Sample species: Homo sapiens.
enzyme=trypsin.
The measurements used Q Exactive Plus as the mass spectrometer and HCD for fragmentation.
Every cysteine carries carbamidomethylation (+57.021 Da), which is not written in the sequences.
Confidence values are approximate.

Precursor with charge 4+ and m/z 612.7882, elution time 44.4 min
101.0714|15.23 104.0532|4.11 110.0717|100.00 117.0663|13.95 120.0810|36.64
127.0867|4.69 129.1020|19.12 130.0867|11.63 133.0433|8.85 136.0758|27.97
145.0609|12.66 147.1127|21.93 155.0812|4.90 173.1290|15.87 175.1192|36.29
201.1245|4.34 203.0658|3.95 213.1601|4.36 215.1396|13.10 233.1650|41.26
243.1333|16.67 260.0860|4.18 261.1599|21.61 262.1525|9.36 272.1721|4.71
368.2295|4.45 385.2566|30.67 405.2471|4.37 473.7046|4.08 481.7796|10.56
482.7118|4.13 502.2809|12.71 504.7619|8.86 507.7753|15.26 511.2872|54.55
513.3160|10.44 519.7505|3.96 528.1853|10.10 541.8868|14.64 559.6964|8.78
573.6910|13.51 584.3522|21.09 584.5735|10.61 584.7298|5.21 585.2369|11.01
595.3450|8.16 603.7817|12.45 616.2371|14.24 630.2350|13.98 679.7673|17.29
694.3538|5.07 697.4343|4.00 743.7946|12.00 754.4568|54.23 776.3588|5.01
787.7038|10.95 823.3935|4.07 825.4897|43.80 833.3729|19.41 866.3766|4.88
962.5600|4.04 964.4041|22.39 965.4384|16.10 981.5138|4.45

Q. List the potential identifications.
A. SGDEHHYCCIVQHAGLAQPLR
Reliability: 99%

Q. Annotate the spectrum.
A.
imm(Q)	101.0714
imm(H)	110.0717
a2	117.0663
imm(C(cam))	133.0433
imm(Y)	136.0758
b2	145.0609
y1	175.1192
int. IV	213.1601
b3	260.0860
y3-NH3	368.2295
y3	385.2566
y9(2+)	481.7796
y4	513.3160
b13(3+)	541.8868
b9(2+)	573.6910
y5	584.3522
b15(3+)	584.5735
y11(2+)	595.3450
b10(2+)	630.2350
b11(2+)	679.7673
y6	697.4343
b12(2+)	743.7946
y7	754.4568
y20(3+)	787.7038
y8	825.4897
y9	962.5600

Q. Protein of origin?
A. IgG receptor FcRn large subunit p51 (FCGRT, P55899), residues 267 to 287.

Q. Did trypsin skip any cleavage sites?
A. No site was missed.

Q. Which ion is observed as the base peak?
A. For m/z 110.0717, the assignment is imm(H): the immonium ion of histidine.

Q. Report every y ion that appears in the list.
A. y1, y3, y4, y5, y6, y7, y8, y9, y11 and y20.